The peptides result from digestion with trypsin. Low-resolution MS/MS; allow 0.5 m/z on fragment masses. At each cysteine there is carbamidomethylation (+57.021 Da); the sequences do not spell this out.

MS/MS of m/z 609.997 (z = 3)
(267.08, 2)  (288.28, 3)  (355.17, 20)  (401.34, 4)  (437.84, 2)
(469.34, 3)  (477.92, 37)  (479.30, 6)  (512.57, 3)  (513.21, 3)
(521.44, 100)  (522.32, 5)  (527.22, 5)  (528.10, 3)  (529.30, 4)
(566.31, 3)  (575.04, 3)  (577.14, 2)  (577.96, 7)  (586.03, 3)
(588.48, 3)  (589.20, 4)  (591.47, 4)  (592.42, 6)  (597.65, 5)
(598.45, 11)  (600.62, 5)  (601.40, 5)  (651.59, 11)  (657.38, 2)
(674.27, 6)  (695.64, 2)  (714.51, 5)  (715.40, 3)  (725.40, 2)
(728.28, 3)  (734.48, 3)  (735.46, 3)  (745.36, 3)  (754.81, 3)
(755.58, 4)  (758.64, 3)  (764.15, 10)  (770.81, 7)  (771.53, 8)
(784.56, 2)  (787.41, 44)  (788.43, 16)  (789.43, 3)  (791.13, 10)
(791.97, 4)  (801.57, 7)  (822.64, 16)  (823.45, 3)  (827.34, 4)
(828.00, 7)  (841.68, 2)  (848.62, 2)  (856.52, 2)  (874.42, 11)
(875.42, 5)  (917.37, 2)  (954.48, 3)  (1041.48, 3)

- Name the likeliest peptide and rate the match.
  LGMPQFLSPEAQQLLR
Conf.: 99%

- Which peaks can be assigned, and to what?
  y2 (288.28), y3 (401.34), y4 (529.30), y6 (728.28), y8(2+) (477.92), y9 (1041.48), y9(2+) (521.44), y11(2+) (651.59), y13(2+) (764.15), b5 (527.22), b6 (674.27), b7 (787.41), b8 (874.42), b7 iso1 (788.43), b8 iso1 (875.42)

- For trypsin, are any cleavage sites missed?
  No.

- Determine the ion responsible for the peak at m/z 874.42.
  The m/z 874.42 peak is b8, meaning the first 8 residues (LGMPQFLS), charge 1+.

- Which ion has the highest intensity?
  The identity of the m/z 521.44 peak is y9(2+): the last 9 residues (SPEAQQLLR), charge 2+.

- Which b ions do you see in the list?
  b5, b6, b7 and b8.